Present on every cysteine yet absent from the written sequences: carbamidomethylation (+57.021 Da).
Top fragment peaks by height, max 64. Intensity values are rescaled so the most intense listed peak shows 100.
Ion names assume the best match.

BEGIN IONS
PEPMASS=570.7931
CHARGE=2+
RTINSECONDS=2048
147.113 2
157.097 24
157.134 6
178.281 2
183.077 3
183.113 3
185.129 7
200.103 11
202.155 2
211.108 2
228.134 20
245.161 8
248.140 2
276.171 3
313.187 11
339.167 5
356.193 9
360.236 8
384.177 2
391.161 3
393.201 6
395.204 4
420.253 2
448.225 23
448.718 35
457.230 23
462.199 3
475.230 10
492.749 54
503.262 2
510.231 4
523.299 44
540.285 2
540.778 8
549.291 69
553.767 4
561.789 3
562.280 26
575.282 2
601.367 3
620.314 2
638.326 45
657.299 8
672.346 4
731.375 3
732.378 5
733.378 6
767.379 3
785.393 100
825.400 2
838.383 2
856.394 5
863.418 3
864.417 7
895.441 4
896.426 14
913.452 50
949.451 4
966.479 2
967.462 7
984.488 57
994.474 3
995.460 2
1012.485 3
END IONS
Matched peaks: 147.113: y1 +K, 360.236: y3 +GR, 523.299: y4 +Y, 638.326: y5 +D, 785.393: y6 +F, 393.201: y6^2+, 913.452: y7 +Q, 457.230: y7^2+, 984.488: y8 +A, 492.749: y8^2+, 157.097: b1 +[Carbamyl]-L, 228.134: b2 +A, 356.193: b3 +Q, 503.262: b4 +F, 994.474: b8, 620.314: y5-H2O, 767.379: y6-H2O, 895.441: y7-H2O, 896.426: y7-NH3, 448.225: y7-H2O^2+, 448.718: y7-NH3^2+, 966.479: y8-H2O, 967.462: y8-NH3, 339.167: b3-NH3, 561.789: p-H2O^2+, 562.280: p-NH3^2+, 200.103: int. AQ, 391.161: int. QFD, 462.199: int. AQFD
Suggested sequence: [Carbamyl]-LAQFDYGRK
Match confidence: 0.65
Other candidates: none

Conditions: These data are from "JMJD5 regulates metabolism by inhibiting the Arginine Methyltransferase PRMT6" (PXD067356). Species listed for the study: Homo sapiens and Mus musculus. Conditions of this sample: genotype: JMJD5 catalytically dead mutant. The digest was prepared with trypsin. The instrument was Orbitrap Fusion Lumos, and the fragmentation method was HCD.